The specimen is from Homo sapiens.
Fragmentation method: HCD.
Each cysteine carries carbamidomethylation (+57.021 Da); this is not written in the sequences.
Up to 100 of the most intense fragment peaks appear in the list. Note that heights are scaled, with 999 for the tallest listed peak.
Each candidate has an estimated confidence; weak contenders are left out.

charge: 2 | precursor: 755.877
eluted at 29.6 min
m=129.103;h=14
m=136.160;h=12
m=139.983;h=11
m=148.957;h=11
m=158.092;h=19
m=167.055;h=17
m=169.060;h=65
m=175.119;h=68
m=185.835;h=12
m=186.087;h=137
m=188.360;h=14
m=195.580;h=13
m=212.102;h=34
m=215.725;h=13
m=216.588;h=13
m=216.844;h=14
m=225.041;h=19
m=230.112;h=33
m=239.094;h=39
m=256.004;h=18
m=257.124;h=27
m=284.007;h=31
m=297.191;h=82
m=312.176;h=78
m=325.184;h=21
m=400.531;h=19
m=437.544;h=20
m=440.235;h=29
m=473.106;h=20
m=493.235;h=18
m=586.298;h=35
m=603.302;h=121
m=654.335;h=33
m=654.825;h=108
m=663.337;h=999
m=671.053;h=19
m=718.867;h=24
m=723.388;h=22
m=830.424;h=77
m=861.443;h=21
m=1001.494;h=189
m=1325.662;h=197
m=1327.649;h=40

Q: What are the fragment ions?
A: y1 (175.12) | y2 (312.18) | y3 (440.24) | y4 (603.30) | y6 (830.42) | y8 (1001.49) | y10++ (586.30) | y12 (1325.66) | y12++ (663.34) | b2 (186.09) | y12-NH3++ (654.83) | b2-NH3 (169.06) | b6-NH3 (493.24) | a2 (158.09) | PGG internal (212.10) | PGGL internal (325.18)

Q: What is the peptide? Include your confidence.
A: GQPGGLGNNIYQHR
Match probability: 99%
Other possibilities: nothing close